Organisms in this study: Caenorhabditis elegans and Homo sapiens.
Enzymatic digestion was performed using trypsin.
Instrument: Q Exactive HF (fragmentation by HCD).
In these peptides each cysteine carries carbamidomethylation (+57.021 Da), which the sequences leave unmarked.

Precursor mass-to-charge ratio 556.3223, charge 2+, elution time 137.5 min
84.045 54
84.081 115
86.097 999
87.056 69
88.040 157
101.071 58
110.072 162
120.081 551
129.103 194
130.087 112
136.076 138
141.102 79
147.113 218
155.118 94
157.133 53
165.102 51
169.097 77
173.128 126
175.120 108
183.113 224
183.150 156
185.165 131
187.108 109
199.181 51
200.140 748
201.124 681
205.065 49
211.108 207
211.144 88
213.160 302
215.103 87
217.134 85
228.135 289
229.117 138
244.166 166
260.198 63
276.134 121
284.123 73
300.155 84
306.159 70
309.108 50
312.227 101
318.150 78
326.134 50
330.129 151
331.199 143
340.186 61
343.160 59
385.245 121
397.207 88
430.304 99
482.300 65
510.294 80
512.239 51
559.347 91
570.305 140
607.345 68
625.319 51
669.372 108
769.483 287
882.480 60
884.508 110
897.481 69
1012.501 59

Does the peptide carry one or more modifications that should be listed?
No, there is none to report.

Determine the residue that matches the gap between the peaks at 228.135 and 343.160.
Here the gap is 115.025, a match for aspartate (D) with its residue mass of 115.027.

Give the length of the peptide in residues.
The peptide has 10 residues.

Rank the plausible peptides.
NLDPIEGLLK
Assignment confidence: 99%
Other contenders: none found

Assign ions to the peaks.
  147.113 y1
  260.198 y2
  430.304 y4
  559.347 y5
  769.483 y7
  385.245 y7++
  884.508 y8
  228.135 b2
  343.160 b3
  129.103 y1-H2O
  130.087 y1-NH3
  211.108 b2-NH3
  326.134 b3-NH3
  87.056 a1
  200.140 a2
  300.155 internal IEG
  340.186 internal PIE
  397.207 internal PIEG
  510.294 internal PIEGL
  84.045 immonium E-H2O
  84.081 immonium K-NH3
  86.097 immonium L/I
  88.040 immonium D
Likely also present: VDDLVTFFR [z=2] - y1 175.120, b2 215.103, b3 330.129, y4 570.305, y5 669.372, y7 897.481